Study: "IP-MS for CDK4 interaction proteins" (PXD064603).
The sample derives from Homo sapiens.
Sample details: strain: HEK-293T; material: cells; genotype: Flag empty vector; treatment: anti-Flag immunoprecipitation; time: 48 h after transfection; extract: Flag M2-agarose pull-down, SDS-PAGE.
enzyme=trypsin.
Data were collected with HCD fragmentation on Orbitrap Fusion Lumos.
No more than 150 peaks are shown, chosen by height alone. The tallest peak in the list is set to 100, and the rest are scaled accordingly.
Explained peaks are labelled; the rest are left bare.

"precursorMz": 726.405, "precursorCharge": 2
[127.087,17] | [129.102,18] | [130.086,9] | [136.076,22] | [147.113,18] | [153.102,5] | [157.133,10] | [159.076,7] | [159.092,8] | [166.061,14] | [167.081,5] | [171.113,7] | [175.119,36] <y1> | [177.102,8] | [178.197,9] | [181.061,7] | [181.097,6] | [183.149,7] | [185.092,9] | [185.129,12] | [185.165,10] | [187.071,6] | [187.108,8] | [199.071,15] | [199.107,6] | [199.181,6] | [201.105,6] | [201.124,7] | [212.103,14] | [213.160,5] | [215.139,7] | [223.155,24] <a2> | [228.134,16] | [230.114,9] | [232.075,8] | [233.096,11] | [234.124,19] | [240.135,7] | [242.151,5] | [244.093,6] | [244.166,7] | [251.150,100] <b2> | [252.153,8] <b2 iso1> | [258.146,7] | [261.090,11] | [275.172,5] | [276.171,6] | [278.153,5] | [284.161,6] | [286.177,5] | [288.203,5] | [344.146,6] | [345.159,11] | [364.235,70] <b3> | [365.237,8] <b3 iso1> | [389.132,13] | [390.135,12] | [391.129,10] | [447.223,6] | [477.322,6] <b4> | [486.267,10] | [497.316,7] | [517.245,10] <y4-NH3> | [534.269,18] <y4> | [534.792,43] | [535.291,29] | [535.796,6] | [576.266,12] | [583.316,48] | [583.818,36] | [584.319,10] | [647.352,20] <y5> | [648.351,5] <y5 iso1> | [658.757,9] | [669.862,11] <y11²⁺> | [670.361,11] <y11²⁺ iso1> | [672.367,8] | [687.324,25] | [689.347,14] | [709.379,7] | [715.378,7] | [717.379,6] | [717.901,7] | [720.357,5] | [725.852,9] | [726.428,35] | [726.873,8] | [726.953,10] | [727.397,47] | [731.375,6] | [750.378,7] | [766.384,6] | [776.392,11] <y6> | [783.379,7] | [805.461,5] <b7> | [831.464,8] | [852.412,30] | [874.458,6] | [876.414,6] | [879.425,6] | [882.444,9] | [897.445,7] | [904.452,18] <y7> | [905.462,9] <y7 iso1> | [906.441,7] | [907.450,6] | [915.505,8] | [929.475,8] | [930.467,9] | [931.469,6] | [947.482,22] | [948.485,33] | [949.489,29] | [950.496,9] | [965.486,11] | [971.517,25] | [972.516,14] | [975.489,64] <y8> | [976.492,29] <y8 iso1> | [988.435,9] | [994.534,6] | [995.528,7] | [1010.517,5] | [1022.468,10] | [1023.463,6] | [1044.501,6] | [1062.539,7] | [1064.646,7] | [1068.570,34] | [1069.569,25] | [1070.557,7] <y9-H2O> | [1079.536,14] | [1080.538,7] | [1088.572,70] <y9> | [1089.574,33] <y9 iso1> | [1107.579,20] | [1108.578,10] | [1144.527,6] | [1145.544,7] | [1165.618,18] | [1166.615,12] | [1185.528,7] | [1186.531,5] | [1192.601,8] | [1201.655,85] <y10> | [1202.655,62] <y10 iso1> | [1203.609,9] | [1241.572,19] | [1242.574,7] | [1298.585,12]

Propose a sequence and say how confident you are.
{"LHLIAQELPFDR": "very strong, 99%"}